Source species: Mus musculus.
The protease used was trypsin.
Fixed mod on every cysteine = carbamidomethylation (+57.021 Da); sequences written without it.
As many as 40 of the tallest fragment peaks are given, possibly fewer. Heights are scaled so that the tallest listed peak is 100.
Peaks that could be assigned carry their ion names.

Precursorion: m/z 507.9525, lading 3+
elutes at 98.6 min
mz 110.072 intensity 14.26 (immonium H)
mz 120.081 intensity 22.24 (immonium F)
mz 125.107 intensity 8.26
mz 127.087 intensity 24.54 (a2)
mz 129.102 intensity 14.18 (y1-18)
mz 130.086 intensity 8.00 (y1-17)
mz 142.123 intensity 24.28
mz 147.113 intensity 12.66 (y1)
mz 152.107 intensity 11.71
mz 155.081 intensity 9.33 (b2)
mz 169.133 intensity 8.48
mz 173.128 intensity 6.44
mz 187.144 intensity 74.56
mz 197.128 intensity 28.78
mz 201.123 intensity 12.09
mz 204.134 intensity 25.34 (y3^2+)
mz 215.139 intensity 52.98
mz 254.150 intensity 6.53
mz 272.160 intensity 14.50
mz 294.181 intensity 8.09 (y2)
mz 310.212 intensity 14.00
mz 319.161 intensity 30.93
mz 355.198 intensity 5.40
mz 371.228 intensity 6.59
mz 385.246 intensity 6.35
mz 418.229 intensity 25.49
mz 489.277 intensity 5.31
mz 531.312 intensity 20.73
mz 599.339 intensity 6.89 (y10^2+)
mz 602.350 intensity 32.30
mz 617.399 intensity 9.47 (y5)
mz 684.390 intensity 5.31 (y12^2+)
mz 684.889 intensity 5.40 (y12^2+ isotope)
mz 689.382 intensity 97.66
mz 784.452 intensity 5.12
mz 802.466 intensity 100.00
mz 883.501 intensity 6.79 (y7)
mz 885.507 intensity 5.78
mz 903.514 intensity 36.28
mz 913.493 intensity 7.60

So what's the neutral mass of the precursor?
1520.836 Da, found by subtracting 1.00728 from the m/z and multiplying the difference by 3.

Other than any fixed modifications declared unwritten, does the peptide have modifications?
No, none.

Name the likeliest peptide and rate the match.
GPGLNSIHEPLLFK (prob. 0.99)
Probable second peptide in the scan: LTLSALVDGK (2+), giving 215.139 -> b2, 319.161 -> y3, 418.229 -> y4, 531.312 -> y5, 602.350 -> y6, 689.382 -> y7, 802.466 -> y8, 903.514 -> y9